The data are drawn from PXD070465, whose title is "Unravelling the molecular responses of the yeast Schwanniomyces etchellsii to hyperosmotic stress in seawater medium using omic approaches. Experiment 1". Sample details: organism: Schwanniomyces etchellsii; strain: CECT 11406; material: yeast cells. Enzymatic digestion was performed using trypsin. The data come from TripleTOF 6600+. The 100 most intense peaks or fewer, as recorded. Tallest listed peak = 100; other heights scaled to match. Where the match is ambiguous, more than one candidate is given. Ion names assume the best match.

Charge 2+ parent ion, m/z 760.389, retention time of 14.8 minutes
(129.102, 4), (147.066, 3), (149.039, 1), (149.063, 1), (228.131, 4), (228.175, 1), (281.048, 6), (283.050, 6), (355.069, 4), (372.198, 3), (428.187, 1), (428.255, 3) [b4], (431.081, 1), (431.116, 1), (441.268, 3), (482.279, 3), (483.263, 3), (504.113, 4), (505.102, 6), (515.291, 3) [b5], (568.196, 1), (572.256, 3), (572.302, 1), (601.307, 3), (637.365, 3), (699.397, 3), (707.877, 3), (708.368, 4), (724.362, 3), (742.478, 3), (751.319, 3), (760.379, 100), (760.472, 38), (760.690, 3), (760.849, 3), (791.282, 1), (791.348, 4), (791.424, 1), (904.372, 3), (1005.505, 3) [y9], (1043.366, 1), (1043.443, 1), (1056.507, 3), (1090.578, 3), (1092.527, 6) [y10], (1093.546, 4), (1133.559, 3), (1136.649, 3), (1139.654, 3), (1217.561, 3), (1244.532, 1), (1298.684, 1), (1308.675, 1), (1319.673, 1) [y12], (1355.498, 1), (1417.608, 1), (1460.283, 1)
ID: LSNISTLTENSGQR (prob. 60%)
Measured neutral mass: 1518.763 Da